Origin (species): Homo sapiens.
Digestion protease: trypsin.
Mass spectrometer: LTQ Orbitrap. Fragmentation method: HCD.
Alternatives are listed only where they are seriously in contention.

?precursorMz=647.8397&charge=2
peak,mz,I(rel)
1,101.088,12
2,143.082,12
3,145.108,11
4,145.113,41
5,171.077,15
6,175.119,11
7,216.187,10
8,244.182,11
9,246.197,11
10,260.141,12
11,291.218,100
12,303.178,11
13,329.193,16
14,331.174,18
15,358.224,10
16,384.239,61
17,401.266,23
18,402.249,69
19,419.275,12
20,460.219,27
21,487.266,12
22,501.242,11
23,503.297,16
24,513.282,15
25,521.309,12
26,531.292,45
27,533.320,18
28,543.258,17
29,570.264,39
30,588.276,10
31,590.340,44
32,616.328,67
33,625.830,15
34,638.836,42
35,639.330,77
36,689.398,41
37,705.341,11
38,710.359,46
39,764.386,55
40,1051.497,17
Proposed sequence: (+144.10)-VGTEC(+71.04)GNQK(+144.10) - good
Modifications: an iTRAQ 4-plex tag on the N-terminus, propionamide on C5 and an iTRAQ 4-plex tag on K9; Molecular formula: C47[13C]6H91N15[15N]2O18S; Calculated mass: 1293.6591 Da; Precursor error: +4.5 ppm; Source protein: Filamin-A (FLNA, P21333); Position in protein: 570-578; Protein's organism: Homo sapiens
What each peak is:
* 291.218 = y1
* 639.330 = precursor-NH3^2
* 402.249 = b3
* 384.239 = b3-H2O
* 764.386 = y5
* 531.292 = b4
* 590.340 = y4
* 638.836 = precursor-H2O^2
* 401.266 = y2-H2O
* 533.320 = y3
* 1051.497 = y8
* 503.297 = a4
* 513.282 = b4-H2O
* 419.275 = y2
* 244.182 = b1
* 705.341 = b5
* 216.187 = a1